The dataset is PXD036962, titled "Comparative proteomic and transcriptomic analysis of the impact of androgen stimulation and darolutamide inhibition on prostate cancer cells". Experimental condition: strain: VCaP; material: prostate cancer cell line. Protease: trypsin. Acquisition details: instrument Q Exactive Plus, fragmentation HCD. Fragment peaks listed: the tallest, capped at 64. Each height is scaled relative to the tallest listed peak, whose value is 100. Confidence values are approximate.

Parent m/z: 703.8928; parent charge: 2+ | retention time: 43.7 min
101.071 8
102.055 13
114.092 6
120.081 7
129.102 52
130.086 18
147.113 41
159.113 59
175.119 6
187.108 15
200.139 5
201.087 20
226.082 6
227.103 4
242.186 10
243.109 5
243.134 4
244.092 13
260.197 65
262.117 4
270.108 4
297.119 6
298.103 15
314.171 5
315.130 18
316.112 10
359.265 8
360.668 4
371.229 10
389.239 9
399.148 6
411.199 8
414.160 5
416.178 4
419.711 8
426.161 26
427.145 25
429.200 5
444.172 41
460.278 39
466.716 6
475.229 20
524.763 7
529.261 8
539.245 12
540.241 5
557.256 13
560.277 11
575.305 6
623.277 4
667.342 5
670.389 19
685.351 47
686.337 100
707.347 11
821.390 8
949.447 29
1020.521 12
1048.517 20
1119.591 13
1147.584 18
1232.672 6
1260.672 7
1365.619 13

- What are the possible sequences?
  RTNSTFNQVVLK (0.99)

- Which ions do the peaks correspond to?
  y2+ (260.197) | y1-H2O+ (129.102) | y1+ (147.113) | b8+ (949.447) | b9+ (1048.517) | b8++ (475.229) | y1-NH3+ (130.086) | b10+ (1147.584) | a10+ (1119.591) | a9+ (1020.521) | b6+ (707.347) | b5+ (560.277) | y2-H2O+ (242.186) | y3+ (359.265) | imm. Q (101.071) | b7++ (411.199) | b7+ (821.390) | imm. F (120.081) | b9++ (524.763) | b11+ (1260.672) | b8-NH3++ (466.716) | y11-H2O+ (1232.672)

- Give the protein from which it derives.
  Large ribosomal subunit protein eL18 (RPL18, Q07020), residues 38 to 49.

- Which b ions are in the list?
  b5, b6, b7, b8, b9, b10 and b11.